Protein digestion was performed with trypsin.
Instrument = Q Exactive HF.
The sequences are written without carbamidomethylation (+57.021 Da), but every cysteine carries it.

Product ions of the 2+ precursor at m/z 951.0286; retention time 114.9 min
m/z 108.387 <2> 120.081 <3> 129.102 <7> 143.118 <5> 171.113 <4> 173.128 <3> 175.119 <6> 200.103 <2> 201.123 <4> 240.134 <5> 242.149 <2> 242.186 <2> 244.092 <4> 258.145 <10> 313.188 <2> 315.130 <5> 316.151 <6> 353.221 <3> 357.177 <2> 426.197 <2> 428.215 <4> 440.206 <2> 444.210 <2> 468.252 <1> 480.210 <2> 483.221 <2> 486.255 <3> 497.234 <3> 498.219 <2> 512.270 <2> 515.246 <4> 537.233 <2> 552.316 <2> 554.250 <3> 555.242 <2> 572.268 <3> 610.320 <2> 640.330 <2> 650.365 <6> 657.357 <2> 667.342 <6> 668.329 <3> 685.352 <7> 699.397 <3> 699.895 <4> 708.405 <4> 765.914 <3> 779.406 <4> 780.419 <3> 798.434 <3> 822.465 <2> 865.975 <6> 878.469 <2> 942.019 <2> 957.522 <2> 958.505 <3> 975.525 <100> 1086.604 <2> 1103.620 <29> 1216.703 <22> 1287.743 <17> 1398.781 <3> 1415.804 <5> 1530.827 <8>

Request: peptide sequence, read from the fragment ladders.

Precursor at m/z 951.0286 and 2+, hence neutral mass 1900.043 Da.

Starting from water plus a proton (19.018), the y series reads from the C-terminus:
y1 175.119: +156.101 = R
y(n) 650.365: +475.246 = residues left unassigned
y(n) 779.406: +129.041 = E
y(n) 878.469: +99.063 = V
y(n) 975.525: +97.056 = P
y(n) 1103.620: +128.095 = K
y(n) 1216.703: +113.083 = L/I
y(n) 1287.743: +71.040 = A
y(n) 1415.804: +128.061 = Q
y(n) 1530.827: +115.023 = D
Subtracting the last y ion from MH+: 370.22 = residues left unassigned

From the N-terminus, the b series, with one proton (1.007) as its origin:
b2 171.113: +170.106 = tentatively A + V, or G + L/I, order unknown
b3 258.145: +87.032 = S
b5 486.255: +228.110 = tentatively D + L/I, or E + V, or M + P, order unknown
b7 685.352: +199.097 = tentatively A + Q, order unknown
b8 798.434: +113.082 = L/I

Given the precursor mass, the b ion at 258.145 and the y ion at 1530.827 break bonds that are 113.09 apart: L/I

These steps get as far as <gap 170.106>SLDQALKPVE<gap 475.246>R, leaving the gaps open. I and L are not distinguished.

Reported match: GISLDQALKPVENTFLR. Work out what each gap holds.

GI accounts for the 170.106 gap (calc. 170.106).
NTFL accounts for the 475.246 gap (calc. 475.243).
Its calculated mass is 1900.042 Da, and the precursor gives 1900.043.

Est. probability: 0.99
Labelled peaks: 175.119 y1 +R, 650.365 y5, 779.406 y6 +E, 878.469 y7 +V, 975.525 y8 +P, 1103.620 y9 +K, 552.316 y9++, 1216.703 y10 +L, 1287.743 y11 +A, 1415.804 y12 +Q, 708.405 y12++, 1530.827 y13 +D, 765.914 y13++, 822.465 y14++ +L, 865.975 y15++ +S, 171.113 b2 +GI, 258.145 b3 +S, 486.255 b5 +LD, 685.352 b7 +QA, 798.434 b8 +L, 957.522 y8-H2O, 958.505 y8-NH3, 1398.781 y12-NH3, 699.397 y12-H2O++, 699.895 y12-NH3++, 240.134 b3-H2O, 353.221 b4-H2O, 667.342 b7-H2O, 668.329 b7-NH3, 780.419 b8-H2O, 143.118 a2, 657.357 a7, 942.019 precursor-H2O++, 173.128 internal IS-CO, 200.103 internal QA, 201.123 internal IS, 242.186 internal LK, 244.092 internal DQ, 313.188 internal QAL, 315.130 internal DQA, 316.151 internal SLD, 357.177 internal LDQ, 428.215 internal LDQA, 444.210 internal SLDQ, 120.081 Imm-F